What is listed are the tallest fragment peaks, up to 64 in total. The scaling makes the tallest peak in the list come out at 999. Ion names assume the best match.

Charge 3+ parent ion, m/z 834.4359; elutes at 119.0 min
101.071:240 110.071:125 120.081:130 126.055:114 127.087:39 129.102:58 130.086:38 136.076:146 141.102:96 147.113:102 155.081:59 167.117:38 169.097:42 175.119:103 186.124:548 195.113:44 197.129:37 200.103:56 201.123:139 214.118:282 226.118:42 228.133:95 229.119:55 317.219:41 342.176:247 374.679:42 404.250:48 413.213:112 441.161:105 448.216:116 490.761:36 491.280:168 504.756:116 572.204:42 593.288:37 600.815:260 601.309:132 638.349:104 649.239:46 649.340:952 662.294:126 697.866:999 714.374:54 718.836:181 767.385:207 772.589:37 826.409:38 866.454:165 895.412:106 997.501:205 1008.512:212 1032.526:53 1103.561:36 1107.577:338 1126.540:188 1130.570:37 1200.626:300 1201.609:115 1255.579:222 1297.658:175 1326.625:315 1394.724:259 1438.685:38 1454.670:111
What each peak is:
175.119	y1+ +R
1032.526	y10+
1103.561	y11+ +A
1200.626	y12+ +P
600.815	y12++
1297.658	y13+ +P
649.340	y13++
1394.724	y14+ +P
697.866	y14++
374.679	b6++
895.412	b7+ +F
448.216	b7++
1008.512	b8+ +L
504.756	b8++
1107.577	b9+ +V
186.124	y3-H2O++
141.102	internal-PA-CO
167.117	internal-PP-CO
169.097	internal-PA
195.113	internal-PP
197.129	internal-VP
201.123	internal-IS
226.118	internal-PAG
229.119	internal-EV
110.071	Imm-H
120.081	Imm-F
Peptide candidates:
- HLHC[Carbamidomethyl]ISFLVPPPAGGTEEVATIR (confidence 90%)
PTMs: carbamidomethylation on C4
Elemental formula: C112H177N31O32S
Precursor error: -1.5 ppm
Matched intensity: 55%
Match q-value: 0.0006
Protein: Alpha-2-macroglobulin-like protein 1 (A2ML1, A8K2U0)
Protein positions: 75-97
Species: Homo sapiens
Measured neutral mass: 2500.286 Da
Residues whose order the peaks leave open: H1-S6, G14-I22

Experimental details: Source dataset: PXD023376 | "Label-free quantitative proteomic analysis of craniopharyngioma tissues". In terms of species, the sample is from Homo sapiens. The digest was prepared with trypsin. Instrument: Q Exactive Plus (fragmentation by HCD).